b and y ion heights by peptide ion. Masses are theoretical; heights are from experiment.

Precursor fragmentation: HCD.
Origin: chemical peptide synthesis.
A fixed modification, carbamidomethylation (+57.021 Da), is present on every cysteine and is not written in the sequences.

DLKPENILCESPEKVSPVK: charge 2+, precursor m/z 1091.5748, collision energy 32
147.113;95 (y1+)
229.118;48 (b2+)
246.181;48 (y2+)
343.234;488 (y3+)
357.213;59 (b3+)
430.266;511 (y4+)
529.334;119 (y5+)
550.303;36 (y10++)
583.309;95 (b5+)
657.429;131 (y6+)
697.352;48 (b6+)
800.424;48 (y14++)
810.436;155 (b7+)
876.945;24 (b15++)
883.525;274 (y8+)
913.472;999 (y16++)
920.461;24 (b16++)
923.520;83 (b8+)
970.557;274 (y9+)
977.519;285 (y17++)
1018.522;24 (b18++)
1034.061;190 (y18++)
1083.550;274 (b9+)
1099.599;166 (y10+)
1212.593;48 (b10+)
1259.630;380 (y11+)
1299.625;71 (b11+)
1372.714;488 (y12+)
1396.678;71 (b12+)
1485.798;119 (y13+)
1599.841;83 (y14+)
1653.815;24 (b14+)
1728.884;36 (y15+)
1752.884;48 (b15+)
1825.936;428 (y16+)
1839.916;48 (b16+)

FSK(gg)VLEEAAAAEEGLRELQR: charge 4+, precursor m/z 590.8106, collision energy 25
235.108;30 (b2+)
345.203;10 (b5++)
409.724;50 (b6++)
424.562;30 (y11+++)
436.259;30 (y7++)
448.241;50 (y12+++)
471.920;20 (y13+++)
474.245;110 (b7++)
477.246;20 (b3+)
500.780;80 (y8++)
509.764;130 (b8++)
545.282;60 (b9++)
565.302;220 (y9++)
576.314;60 (b4+)
580.801;20 (b10++)
600.820;639 (y10++)
636.339;999 (y11++)
671.857;919 (y12++)
689.398;90 (b5+)
707.376;430 (y13++)
709.378;50 (y18+++)
738.389;30 (y19+++)
771.897;230 (y14++)
818.441;100 (b6+)
836.418;70 (y15++)
892.961;20 (y16++)
942.495;10 (y17++)
947.483;70 (b7+)
1018.520;40 (b8+)
1089.557;10 (b9+)

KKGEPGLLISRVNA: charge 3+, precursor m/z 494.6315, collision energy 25
129.102;40 (b2++)
204.098;30 (y2+)
299.171;20 (b6++)
330.195;200 (y6++)
355.713;500 (b7++)
386.737;200 (y7++)
412.255;749 (b8++)
443.261;60 (b4+)
459.267;80 (y4+)
468.797;260 (b9++)
512.313;40 (b10++)
520.317;30 (y10++)
540.314;20 (b5+)
546.299;889 (y5+)
590.364;60 (b11++)
597.336;120 (b6+)
639.898;120 (b12++)
659.383;999 (y6+)
696.920;60 (b13++)
710.420;589 (b7+)
772.468;360 (y7+)
823.504;340 (b8+)
885.552;10 (y8+)

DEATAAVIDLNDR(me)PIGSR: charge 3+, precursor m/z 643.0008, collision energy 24
245.077;390 (b2+)
316.114;220 (b3+)
350.217;30 (y6++)
417.162;150 (b4+)
464.752;20 (y8++)
488.199;50 (b5+)
521.294;60 (y9++)
559.236;90 (b6+)
578.807;160 (y10++)
635.349;579 (y11++)
658.304;40 (b7+)
684.883;629 (y12++)
699.426;10 (y6+)
720.402;999 (y13++)
755.920;879 (y14++)
806.444;819 (y15++)
841.963;709 (y16++)

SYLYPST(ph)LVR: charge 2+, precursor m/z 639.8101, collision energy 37
175.119;290 (y1+)
251.103;999 (b2+)
364.187;310 (b3+)
376.689;150 (y6++)
387.271;130 (y3+)
752.370;300 (y6+)

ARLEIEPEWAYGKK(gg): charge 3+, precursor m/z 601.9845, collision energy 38
228.146;40 (b2+)
261.156;300 (y1+)
341.230;20 (b3+)
356.703;10 (b6++)
389.251;310 (y2+)
405.229;10 (b7++)
446.272;430 (y3+)
469.751;10 (b8++)
470.272;460 (b4+)
562.790;20 (b9++)
583.356;310 (b5+)
609.336;480 (y4+)
680.373;320 (y5+)
712.399;999 (b6+)
809.452;70 (b7+)
866.452;140 (y6+)
938.494;739 (b8+)
1092.547;20 (y8+)
1124.573;30 (b9+)
1195.611;20 (b10+)

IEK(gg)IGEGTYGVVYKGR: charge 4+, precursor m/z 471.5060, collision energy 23
232.140;20 (y2+)
243.134;230 (b2+)
262.153;20 (y4++)
299.682;60 (b4++)
311.687;40 (y5++)
314.512;30 (y8+++)
328.192;30 (b5++)
348.194;60 (y9+++)
360.235;30 (y3+)
367.201;60 (y10+++)
389.732;220 (y7++)
392.714;120 (b6++)
410.216;10 (y11+++)
421.224;20 (b7++)
429.223;30 (y12+++)
466.917;40 (y13+++)
471.264;899 (y8++)
485.272;140 (b3+)
521.788;210 (y9++)
523.299;120 (y4+)
547.630;629 (y14+++)
550.298;999 (y10++)
551.294;130 (b14+++)
553.280;10 (b9++)
590.644;400 (y15+++)
598.356;100 (b4+)
614.820;220 (y11++)
622.367;100 (y5+)
643.330;609 (y12++)
655.377;50 (b5+)
699.872;80 (y13++)
721.436;10 (y6+)
778.457;40 (y7+)
784.420;50 (b6+)
841.441;20 (b7+)
942.489;10 (b8+)

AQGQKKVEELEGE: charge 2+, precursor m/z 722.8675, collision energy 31
148.060;320 (y1+)
200.103;999 (b2+)
205.082;360 (y2+)
257.124;130 (b3+)
334.124;300 (y3+)
385.183;180 (b4+)
435.246;90 (b8++)
447.209;160 (y4+)
499.767;200 (b9++)
513.278;70 (b5+)
556.309;420 (b10++)
594.809;60 (y10++)
620.830;969 (b11++)
623.320;350 (y11++)
641.373;160 (b6+)
649.341;420 (b12++)
687.349;80 (y12++)
740.441;280 (b7+)
869.484;300 (b8+)
932.457;130 (y8+)
998.527;330 (b9+)
1060.552;140 (y9+)
1111.611;350 (b10+)
1240.653;110 (b11+)
1245.632;420 (y11+)